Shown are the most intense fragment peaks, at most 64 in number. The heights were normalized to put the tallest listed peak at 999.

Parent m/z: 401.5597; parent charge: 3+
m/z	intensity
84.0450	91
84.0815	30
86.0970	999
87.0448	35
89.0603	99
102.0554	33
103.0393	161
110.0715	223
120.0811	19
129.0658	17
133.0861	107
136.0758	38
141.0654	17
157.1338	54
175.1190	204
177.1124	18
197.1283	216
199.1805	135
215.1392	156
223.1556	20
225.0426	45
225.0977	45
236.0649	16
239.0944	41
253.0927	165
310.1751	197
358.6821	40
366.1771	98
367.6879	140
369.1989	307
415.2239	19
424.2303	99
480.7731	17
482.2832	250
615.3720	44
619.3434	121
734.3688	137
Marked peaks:
84.0450: imm E-H2O
86.0970: imm L/I
102.0554: a1
110.0715: imm H
175.1190: y1
215.1392: a2
225.0977: DH-CO internal
253.0927: DH internal
310.1751: y5++
358.6821: y6-H2O++
366.1771: IDH internal
367.6879: y6++
369.1989: y3
415.2239: y7-H2O++
424.2303: y7++
480.7731: y8++
482.2832: y4
619.3434: y5
734.3688: y6
Call: ELLIDHIGHR, probability 99%
Modifications: none | Elemental formula: C53H87N17O15 | Precursor mass error: +0.4 ppm | Explained intensity: 75% | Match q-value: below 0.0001 | Order not fixed by the main ion series: E1-L2, G8-H9

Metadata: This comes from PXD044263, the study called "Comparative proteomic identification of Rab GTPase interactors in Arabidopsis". Taxon: Arabidopsis thaliana. Sample details: strain: Col-0; material: roots; treatment: naphthyl acetic acid; dose: 5 µM; time: 3 days after treatment (17 days growth); medium: 0.3x Murashige and Skoog, 1% sucrose, liquid; extract: anti-GFP co-immunoprecipitation of crosslinked microsomes. Proteolytic enzyme: trypsin. Acquisition instrument: Q Exactive.